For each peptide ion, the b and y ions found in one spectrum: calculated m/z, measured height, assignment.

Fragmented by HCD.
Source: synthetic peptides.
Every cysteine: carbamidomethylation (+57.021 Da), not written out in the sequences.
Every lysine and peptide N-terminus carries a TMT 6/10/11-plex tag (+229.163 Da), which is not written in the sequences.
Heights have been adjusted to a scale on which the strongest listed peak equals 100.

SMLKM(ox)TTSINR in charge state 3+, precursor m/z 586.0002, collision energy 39
175.119 ; intensité 100 (y1)
289.162 ; intensité 9 (y2)
317.202 ; intensité 28 (b1)
402.246 ; intensité 7 (y3)
448.243 ; intensité 21 (b2)
459.796 ; intensité 28 (b4²⁺)
489.278 ; intensité 19 (y4)
561.327 ; intensité 19 (b3)
583.838 ; intensité 7 (b6²⁺)
590.326 ; intensité 72 (y5)
634.361 ; intensité 7 (b7²⁺)
677.877 ; intensité 17 (b8²⁺)
691.373 ; intensité 19 (y6)
734.419 ; intensité 3 (b9²⁺)
791.441 ; intensité 7 (b10²⁺)

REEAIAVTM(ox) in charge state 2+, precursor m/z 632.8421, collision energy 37
166.053 ; intensité 40 (y1)
267.101 ; intensité 47 (y2)
358.200 ; intensité 16 (b4²⁺)
366.169 ; intensité 2 (y3)
386.271 ; intensité 4 (b1)
414.742 ; intensité 36 (b5²⁺)
450.261 ; intensité 100 (b6²⁺)
499.795 ; intensité 37 (b7²⁺)
515.314 ; intensité 3 (b2)
550.319 ; intensité 12 (b8²⁺)
644.357 ; intensité 10 (b3)
715.394 ; intensité 15 (b4)
828.478 ; intensité 23 (b5)
899.515 ; intensité 59 (b6)
998.583 ; intensité 16 (b7)
1099.631 ; intensité 2 (b8)

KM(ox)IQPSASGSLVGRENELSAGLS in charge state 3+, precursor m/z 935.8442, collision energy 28
219.134 ; intensité 29 (y2)
276.155 ; intensité 8 (y3)
347.193 ; intensité 12 (y4)
424.277 ; intensité 17 (b3²⁺)
434.225 ; intensité 17 (y5)
488.307 ; intensité 100 (b4²⁺)
580.349 ; intensité 17 (b6²⁺)
587.428 ; intensité 12 (b1)
615.868 ; intensité 33 (b7²⁺)
659.384 ; intensité 33 (b8²⁺)
687.894 ; intensité 12 (b9²⁺)
731.410 ; intensité 21 (b10²⁺)
787.952 ; intensité 21 (b11²⁺)
837.487 ; intensité 38 (b12²⁺)
975.606 ; intensité 21 (b4)
1008.569 ; intensité 8 (b15²⁺)
1130.112 ; intensité 17 (b17²⁺)
1132.559 ; intensité 25 (y11)
1186.654 ; intensité 29 (b18²⁺)
1230.170 ; intensité 21 (b19²⁺)
1265.689 ; intensité 12 (b20²⁺)
1294.199 ; intensité 46 (b21²⁺)
1646.834 ; intensité 8 (y17)

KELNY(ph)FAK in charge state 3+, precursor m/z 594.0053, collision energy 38
294.218 ; intensité 23 (b1²⁺)
297.694 ; intensité 2 (y3²⁺)
358.739 ; intensité 100 (b2²⁺)
376.276 ; intensité 52 (y1)
415.281 ; intensité 44 (b3²⁺)
447.313 ; intensité 48 (y2)
472.302 ; intensité 75 (b4²⁺)
587.428 ; intensité 10 (b1)
593.817 ; intensité 43 (b5²⁺)
667.352 ; intensité 22 (b6²⁺)
702.870 ; intensité 17 (b7²⁺)
716.471 ; intensité 9 (b2)
829.555 ; intensité 4 (b3)
837.411 ; intensité 14 (y4)
943.598 ; intensité 5 (b4)
951.454 ; intensité 14 (y5)
1064.538 ; intensité 10 (y6)
1186.627 ; intensité 2 (b5)
1193.581 ; intensité 4 (y7)
1333.696 ; intensité 2 (b6)
1404.733 ; intensité 2 (b7)

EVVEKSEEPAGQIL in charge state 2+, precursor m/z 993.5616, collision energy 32
245.186 ; intensité 2 (y2)
359.213 ; intensité 10 (b1)
458.281 ; intensité 7 (b2)
557.350 ; intensité 5 (b3)
598.356 ; intensité 9 (y6)
630.366 ; intensité 13 (b7²⁺)
686.392 ; intensité 9 (b4)
694.887 ; intensité 41 (b8²⁺)
743.414 ; intensité 11 (b9²⁺)
764.925 ; intensité 5 (y12²⁺)
778.932 ; intensité 16 (b10²⁺)
807.443 ; intensité 21 (b11²⁺)
871.472 ; intensité 100 (b12²⁺)
928.014 ; intensité 44 (b13²⁺)
1043.650 ; intensité 4 (b5)
1259.725 ; intensité 6 (b7)
1388.767 ; intensité 14 (b8)
1429.774 ; intensité 2 (y11)
1613.879 ; intensité 2 (b11)

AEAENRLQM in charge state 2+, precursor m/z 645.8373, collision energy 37
150.058 ; intensité 8 (y1)
278.117 ; intensité 10 (y2)
301.207 ; intensité 34 (b1)
391.201 ; intensité 3 (y3)
430.250 ; intensité 57 (b2)
450.740 ; intensité 63 (b6²⁺)
501.287 ; intensité 62 (b3)
507.283 ; intensité 10 (b7²⁺)
547.302 ; intensité 8 (y4)
571.312 ; intensité 28 (b8²⁺)
630.330 ; intensité 100 (b4)
661.345 ; intensité 78 (y5)
744.373 ; intensité 41 (b5)
790.388 ; intensité 13 (y6)
861.425 ; intensité 58 (y7)
990.467 ; intensité 39 (y8)